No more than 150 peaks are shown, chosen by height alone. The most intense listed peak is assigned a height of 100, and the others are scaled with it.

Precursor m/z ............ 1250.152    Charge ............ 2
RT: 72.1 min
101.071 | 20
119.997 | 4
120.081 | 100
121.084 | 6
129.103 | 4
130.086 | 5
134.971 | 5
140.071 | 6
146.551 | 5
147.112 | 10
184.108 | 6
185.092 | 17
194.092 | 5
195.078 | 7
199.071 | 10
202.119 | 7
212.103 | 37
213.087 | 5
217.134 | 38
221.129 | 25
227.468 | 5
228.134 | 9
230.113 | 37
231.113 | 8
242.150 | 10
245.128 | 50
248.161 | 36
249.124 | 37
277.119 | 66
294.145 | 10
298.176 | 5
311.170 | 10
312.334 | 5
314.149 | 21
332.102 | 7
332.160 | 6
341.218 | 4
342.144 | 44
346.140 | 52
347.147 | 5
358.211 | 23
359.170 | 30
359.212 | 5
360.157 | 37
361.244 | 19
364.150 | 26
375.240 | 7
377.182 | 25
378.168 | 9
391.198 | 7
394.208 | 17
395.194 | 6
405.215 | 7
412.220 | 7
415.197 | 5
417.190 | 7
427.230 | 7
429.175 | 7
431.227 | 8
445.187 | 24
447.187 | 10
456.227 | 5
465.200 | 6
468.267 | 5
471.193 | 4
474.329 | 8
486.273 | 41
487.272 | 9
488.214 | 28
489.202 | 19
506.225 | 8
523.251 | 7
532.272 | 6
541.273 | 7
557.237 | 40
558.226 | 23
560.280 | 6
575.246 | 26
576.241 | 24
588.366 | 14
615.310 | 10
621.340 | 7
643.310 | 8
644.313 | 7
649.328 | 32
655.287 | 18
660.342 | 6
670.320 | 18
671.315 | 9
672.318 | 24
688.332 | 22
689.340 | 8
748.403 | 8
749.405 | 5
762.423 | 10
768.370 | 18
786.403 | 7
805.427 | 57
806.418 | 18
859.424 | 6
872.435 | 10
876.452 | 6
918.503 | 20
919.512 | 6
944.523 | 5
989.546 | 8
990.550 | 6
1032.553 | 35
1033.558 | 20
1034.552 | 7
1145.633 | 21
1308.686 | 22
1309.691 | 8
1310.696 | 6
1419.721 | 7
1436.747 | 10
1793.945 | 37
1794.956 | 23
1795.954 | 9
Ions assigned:
a1	101.071
imm F	120.081
imm F iso1	121.084
y1-H2O	129.103
y1-NH3	130.086
y1	147.112
a2	202.119
b2-H2O	212.103
b2-NH3	213.087
int. PF-CO	217.134
int. TF-CO	221.129
int. IN	228.134
b2	230.113
int. TF-H2O	231.113
int. LQ	242.150
int. PF	245.128
y2	248.161
int. TF	249.124
int. FE	277.119
int. SLP	298.176
int. GC(+57.02)N	332.102
int. INL	341.218
int. FES-H2O	346.140
int. FES-H2O iso1	347.147
int. LPF	358.211
b3-H2O	359.170
int. LPF iso1	359.212
b3-NH3	360.157
y3	361.244
int. FES	364.150
b3	377.182
int. TFE	378.168
int. YIN	391.198
int. LQY	405.215
int. NLGC(+57.02)	445.187
int. TFES	465.200
y4	474.329
int. PFLQ	486.273
int. PFLQ iso1	487.272
b4-H2O	488.214
b4-NH3	489.202
b4	506.225
b5-H2O	575.246
y5	588.366
b6-H2O	688.332
b6-H2O iso1	689.340
y6	748.403
y6 iso1	749.405
y7	805.427
y8	918.503
y8 iso1	919.512
y9	1032.553
y9 iso1	1033.558
y9 iso2	1034.552
y10	1145.633
y11	1308.686
y11 iso1	1309.691
y11 iso2	1310.696
y12-NH3	1419.721
y12	1436.747
y15	1793.945
y15 iso1	1794.956
y15 iso2	1795.954
Peptide call: QTFESLPFLQYINLGC(+57.02)NLITK, probability 0.99
Chemical formula: C115H179N27O33S
Monoisotopic mass: 2498.2879 Da
Protein match: Leucine-rich repeat-containing protein 37B (LRRC37B, Q96QE4)
Order not shown by the fragments: Q1-T2, S5-L6, P7-L9

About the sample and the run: The sample material stems from Homo sapiens. Conditions of this sample: material: ejaculated spermatozoa. Protease: trypsin. Fragmentation: HCD.